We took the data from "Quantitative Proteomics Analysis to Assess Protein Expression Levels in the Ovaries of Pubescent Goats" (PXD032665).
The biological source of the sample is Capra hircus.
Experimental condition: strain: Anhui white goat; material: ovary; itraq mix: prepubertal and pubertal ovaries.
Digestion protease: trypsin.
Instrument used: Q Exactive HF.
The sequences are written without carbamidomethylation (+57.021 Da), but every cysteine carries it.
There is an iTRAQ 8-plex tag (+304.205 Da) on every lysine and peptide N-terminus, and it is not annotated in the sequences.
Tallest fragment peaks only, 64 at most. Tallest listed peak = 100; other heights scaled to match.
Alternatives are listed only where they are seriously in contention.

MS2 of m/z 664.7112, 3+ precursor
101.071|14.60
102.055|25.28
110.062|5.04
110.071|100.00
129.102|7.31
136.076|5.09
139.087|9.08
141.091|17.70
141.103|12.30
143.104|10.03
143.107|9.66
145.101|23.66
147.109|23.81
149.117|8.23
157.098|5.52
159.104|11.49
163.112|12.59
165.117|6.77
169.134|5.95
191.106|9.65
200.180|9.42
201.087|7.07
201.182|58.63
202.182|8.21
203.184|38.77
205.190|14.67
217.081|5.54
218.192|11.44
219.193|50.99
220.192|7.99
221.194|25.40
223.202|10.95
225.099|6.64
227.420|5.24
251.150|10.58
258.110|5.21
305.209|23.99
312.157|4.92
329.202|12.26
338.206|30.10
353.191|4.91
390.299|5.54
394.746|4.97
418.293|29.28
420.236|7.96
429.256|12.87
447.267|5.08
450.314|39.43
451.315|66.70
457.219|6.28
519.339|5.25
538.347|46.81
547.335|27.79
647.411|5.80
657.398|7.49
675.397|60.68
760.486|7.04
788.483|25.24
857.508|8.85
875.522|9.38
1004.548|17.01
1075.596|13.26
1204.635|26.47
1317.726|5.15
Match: LEQLSEAELHSK (prob. 0.99)
Chemical formula: C73[13C]14H146N22[15N]2O28
Explained intensity: 54%
Bond coverage: 11 of 11
Measured neutral mass: 1991.112 Da
Stretches of unproven order: none
Fragment assignments: y1 +K at 451.315, y2 +S at 538.347, y3^2 +H at 338.206, y4^2 +L at 394.746, b1 +L at 418.293, b2 +E at 547.335, b3 +Q at 675.397, b4 +L at 788.483, b5 +S at 875.522, b6 +E at 1004.548, b7 +A at 1075.596, b8 +E at 1204.635, b9 +L at 1317.726, y3-H2O^2 at 329.202, b3-H2O at 657.398, b5-H2O at 857.508, a1 at 390.299, a2 at 519.339, a3 at 647.411, a4 at 760.486, internal EA at 201.087, internal SE at 217.081, internal HS at 225.099, internal LH at 251.150, imm(Q) at 101.071, imm(E) at 102.055, imm(H) at 110.071, whole tag at 305.209